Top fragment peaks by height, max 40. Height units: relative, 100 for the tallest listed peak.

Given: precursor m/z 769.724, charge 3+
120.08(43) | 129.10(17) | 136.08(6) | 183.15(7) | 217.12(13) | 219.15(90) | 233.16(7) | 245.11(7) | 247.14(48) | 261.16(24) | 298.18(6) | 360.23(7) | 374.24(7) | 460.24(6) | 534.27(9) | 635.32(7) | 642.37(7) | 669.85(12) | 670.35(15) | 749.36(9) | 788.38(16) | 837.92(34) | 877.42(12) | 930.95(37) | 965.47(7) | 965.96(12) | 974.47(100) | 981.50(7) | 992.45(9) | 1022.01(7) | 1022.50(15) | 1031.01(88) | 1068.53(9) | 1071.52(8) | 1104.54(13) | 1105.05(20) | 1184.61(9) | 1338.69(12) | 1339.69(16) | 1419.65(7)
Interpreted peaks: y2 +NK at 261.16; y3 +I at 374.24; y4 +C[+57.0215] at 534.27; y5 +T at 635.32; y6 +N at 749.36; y7 +Q at 877.42; y8 +D at 992.45; y12 at 1419.65; y13(2+) +R at 788.38; y14(2+) +V at 837.92; y15(2+) +W at 930.95; y16(2+) +S at 974.47; y17(2+) +L at 1031.01; y18(2+) +F at 1104.54; b2 +VF at 247.14; b3 +L at 360.23; y1-H2O at 129.10; y16-H2O(2+) at 965.47; y16-NH3(2+) at 965.96; y17-H2O(2+) at 1022.01; y17-NH3(2+) at 1022.50; a2 at 219.15; immonium F at 120.08; y18(2+) M+1 at 1105.05
Putative IDs:
1) VFLSWVRPTTQDQNTC[+57.0215]INK | 0.99
PTMs: carbamidomethylation on C16
Calculated mass: 2306.1478 Da
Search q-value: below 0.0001
Precursor neutral mass: 2306.150 Da
Order taken from the database: P8-Q11, N18-K19

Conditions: The sample is from Lathyrus oleraceus. The sample: material: chloroplast membrane fraction; extract: sucrose gradient membrane fraction, in-gel tryptic digest. Protease used: trypsin. Measured on Orbitrap Eclipse.